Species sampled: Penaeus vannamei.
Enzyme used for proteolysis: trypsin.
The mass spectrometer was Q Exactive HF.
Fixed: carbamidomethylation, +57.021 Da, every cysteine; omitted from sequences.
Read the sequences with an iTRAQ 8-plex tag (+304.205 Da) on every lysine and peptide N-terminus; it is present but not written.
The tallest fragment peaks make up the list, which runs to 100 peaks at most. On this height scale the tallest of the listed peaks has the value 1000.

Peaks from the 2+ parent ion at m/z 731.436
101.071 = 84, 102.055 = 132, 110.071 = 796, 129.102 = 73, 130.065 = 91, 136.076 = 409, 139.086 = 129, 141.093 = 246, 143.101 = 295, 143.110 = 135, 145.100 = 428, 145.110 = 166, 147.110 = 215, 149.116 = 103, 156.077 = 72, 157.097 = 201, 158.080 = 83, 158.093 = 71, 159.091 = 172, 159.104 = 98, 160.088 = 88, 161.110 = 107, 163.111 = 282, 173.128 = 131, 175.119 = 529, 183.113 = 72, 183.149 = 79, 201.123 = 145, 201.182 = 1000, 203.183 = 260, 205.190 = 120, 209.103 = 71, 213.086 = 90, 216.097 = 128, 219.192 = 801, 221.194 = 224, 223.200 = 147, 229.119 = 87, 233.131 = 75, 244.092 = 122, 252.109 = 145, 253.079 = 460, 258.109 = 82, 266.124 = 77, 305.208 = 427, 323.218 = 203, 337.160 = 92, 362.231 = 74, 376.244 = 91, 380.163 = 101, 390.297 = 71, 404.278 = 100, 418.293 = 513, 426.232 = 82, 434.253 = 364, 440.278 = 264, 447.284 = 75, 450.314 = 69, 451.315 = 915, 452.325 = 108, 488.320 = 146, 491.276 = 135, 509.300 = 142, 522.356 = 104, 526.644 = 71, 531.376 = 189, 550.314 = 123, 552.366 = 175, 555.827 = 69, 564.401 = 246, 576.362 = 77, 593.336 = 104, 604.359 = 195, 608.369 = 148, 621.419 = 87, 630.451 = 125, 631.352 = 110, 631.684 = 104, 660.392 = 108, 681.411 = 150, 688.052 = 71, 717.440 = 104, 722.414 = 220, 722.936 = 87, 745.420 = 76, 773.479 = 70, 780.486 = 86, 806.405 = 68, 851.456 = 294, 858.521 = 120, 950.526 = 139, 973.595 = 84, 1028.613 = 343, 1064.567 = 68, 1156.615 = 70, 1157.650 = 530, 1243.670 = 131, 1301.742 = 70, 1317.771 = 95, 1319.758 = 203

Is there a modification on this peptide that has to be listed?
No.

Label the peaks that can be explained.
101.071	Imm-Q
102.055	Imm-E
158.093	y1-NH3
175.119	y1
434.253	b1
488.320	y4
491.276	b2
576.362	a3
604.359	b3
717.440	b4
745.420	y6
1028.613	y9
1157.650	b8-NH3

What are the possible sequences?
1. EGIIQESLLR | almost certain
Further peaks fit a co-eluting peptide: GFVNEVNTFTVETK (3+, m/z 731.74): y1 451.315, b2 509.300, y2 552.366, b3 608.369, y3 681.411, b4 722.414, b5 851.456, b6 950.526, b7 1064.567